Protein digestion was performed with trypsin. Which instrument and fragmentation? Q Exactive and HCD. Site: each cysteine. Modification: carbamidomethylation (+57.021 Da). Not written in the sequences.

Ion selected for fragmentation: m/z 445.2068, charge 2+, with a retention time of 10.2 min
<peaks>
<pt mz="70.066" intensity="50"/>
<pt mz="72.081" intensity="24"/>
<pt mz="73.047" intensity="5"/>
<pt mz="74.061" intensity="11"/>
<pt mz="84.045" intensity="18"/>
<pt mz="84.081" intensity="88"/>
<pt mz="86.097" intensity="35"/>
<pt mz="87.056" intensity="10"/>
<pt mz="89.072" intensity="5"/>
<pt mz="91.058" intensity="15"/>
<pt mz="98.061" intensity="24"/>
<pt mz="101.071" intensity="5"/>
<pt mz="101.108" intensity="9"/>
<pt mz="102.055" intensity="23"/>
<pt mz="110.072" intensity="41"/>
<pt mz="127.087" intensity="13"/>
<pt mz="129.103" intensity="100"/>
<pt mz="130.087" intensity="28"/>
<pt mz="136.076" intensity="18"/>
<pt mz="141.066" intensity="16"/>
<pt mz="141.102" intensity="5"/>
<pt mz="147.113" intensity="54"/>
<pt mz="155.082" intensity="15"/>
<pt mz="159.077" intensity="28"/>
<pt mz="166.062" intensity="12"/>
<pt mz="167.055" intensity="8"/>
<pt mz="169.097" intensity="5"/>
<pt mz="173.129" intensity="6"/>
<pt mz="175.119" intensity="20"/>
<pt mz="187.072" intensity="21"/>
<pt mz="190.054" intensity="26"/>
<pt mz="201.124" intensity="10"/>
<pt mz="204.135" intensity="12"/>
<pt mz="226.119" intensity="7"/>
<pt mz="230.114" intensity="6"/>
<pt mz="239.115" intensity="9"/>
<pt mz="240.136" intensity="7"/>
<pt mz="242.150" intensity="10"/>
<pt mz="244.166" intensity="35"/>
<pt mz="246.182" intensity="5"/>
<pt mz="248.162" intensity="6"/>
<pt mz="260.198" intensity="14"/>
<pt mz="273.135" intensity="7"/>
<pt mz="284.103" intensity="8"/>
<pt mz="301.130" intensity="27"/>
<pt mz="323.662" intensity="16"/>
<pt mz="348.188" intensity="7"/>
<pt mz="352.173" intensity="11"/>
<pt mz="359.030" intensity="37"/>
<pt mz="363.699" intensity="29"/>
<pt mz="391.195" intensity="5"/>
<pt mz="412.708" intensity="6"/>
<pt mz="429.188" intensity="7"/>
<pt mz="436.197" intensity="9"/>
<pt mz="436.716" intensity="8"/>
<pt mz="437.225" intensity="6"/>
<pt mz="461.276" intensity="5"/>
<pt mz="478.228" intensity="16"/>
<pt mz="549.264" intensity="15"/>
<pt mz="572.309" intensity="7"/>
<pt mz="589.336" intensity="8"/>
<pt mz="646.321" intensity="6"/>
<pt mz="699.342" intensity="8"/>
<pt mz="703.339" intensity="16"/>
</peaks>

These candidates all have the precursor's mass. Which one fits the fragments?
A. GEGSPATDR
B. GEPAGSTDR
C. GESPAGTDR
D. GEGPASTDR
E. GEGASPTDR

(D)
Ion types: b and y; matched: 7 for A, 6 for B, 5 for C, 9 for D and 7 for E.

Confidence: 0.99
Peaks accounted for: 175.119 is y1 | 391.195 is y3 | 478.228 is y4 | 549.264 is y5 | 646.321 is y6 | 323.662 is y6^2 | 703.339 is y7 | 352.173 is y7^2 | 187.072 is b2 | 159.077 is a2 | 436.197 is parent-H2O^2 | 70.066 is imm(P) | 74.061 is imm(T) | 84.045 is imm(E-H2O) | 102.055 is imm(E)